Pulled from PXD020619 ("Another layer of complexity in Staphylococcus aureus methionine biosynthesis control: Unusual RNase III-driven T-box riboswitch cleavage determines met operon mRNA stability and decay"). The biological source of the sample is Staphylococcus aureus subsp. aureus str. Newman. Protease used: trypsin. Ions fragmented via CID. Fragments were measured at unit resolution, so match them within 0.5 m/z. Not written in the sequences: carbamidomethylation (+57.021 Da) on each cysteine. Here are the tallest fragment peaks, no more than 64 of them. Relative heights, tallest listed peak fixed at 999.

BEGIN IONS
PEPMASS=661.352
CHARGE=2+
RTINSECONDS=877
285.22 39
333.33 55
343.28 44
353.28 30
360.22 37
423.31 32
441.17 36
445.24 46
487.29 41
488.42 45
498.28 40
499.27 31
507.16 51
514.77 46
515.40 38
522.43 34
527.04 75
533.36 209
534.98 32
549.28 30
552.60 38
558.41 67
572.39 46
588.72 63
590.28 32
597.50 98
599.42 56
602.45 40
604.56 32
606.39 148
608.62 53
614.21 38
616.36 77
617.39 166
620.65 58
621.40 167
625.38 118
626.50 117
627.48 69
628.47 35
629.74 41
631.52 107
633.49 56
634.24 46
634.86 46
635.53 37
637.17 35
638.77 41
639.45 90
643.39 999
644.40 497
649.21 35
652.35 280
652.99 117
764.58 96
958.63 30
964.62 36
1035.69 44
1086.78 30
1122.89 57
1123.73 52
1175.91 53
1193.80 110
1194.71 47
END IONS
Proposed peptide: KASATVEQTSTAK
How sure: 99%
Mods: none
Chemical formula: C54H96N16O22
Monoisotopic mass: 1320.6885 Da
From protein: Dihydrolipoamide acetyltransferase component of pyruvate dehydrogenase complex (NWMN_1421, A0A0H3K8P0)
Stretches of unproven order: A2-S3, T5-V6, Q8-K13
Identified fragments: 558.41 -> b_6; 597.50 -> y_12++; 617.39 -> y_6-H2O; 635.53 -> y_6; 652.35 -> prec-H2O++; 764.58 -> y_7; 964.62 -> y_9; 1035.69 -> y_10; 1086.78 -> b_11-H2O; 1193.80 -> y_12; 1194.71 -> y_12 iso1